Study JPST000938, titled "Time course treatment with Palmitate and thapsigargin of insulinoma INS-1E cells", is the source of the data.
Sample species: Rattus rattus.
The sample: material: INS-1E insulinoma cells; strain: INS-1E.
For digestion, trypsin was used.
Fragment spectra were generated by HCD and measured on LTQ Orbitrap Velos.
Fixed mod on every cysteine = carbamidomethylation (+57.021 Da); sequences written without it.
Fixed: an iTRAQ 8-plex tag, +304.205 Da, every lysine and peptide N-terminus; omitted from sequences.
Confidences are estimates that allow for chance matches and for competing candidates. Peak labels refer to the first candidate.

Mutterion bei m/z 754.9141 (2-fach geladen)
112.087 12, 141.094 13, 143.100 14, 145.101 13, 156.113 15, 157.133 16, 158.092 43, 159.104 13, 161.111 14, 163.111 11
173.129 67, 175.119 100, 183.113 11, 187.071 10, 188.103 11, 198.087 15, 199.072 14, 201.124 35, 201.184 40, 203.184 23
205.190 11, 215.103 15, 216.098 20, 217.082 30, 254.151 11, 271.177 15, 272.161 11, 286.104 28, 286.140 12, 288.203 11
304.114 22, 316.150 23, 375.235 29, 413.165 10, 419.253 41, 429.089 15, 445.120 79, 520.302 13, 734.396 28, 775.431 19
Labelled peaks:
  175.119 y1
  288.203 y2
  375.235 y3
  775.431 y7
  419.253 b1
  520.302 b2
  734.396 b4
  158.092 y1-NH3
  271.177 y2-NH3
  254.151 internal-AIS-H2O
  272.161 internal-AIS
  286.104 internal-SES-H2O
  286.140 internal-VDA
  304.114 internal-SES
  316.150 internal-TVD
  112.087 Imm-R-NH3
Rank 1: NTVDAISESLR, probability 99%
PTMs: only the fixed ones
Monoisotopic mass: 1507.8149 Da
Bonds covered: 6 of 10
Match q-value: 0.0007
Observed mass: 1507.814 Da
Order taken from the database: V3-D4, A5-E8